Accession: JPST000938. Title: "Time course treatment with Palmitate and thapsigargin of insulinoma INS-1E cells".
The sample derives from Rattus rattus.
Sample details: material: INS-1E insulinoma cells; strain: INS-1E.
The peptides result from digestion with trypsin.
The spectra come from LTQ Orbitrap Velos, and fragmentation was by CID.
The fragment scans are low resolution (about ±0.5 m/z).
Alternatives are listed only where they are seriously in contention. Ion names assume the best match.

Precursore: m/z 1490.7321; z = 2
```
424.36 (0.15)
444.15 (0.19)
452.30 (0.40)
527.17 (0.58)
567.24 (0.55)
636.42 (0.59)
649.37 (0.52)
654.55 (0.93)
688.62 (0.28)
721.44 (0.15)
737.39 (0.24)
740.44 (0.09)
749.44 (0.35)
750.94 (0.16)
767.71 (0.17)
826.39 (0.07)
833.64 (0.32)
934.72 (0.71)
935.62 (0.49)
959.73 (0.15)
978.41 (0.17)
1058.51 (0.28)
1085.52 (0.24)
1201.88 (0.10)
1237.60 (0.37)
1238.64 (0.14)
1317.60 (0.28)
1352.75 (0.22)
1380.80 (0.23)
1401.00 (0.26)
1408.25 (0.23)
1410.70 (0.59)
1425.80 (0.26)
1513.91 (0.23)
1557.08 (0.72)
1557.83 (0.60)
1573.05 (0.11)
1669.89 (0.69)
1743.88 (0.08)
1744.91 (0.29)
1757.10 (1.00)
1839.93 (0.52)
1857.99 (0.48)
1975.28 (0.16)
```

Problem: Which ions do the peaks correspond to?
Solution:
a1+: 424.36
b1+: 452.30
b2+: 567.24
b3-H2O+: 636.42
b3+: 654.55
b4-H2O+: 749.44
b4+: 767.71
y16-H2O++: 826.39
y8+: 833.64
y9+: 934.72
y9+ M+1: 935.62
y12+: 1237.60
y12+ M+1: 1238.64
y13+: 1352.75
y15+: 1557.08
y16+: 1669.89
b13+: 1743.88
y17+: 1757.10
y18+: 1857.99

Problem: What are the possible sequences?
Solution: (+304.21)-FDSIPVC(+57.02)TSLFGDTSDTTSTGLAQR - 0.99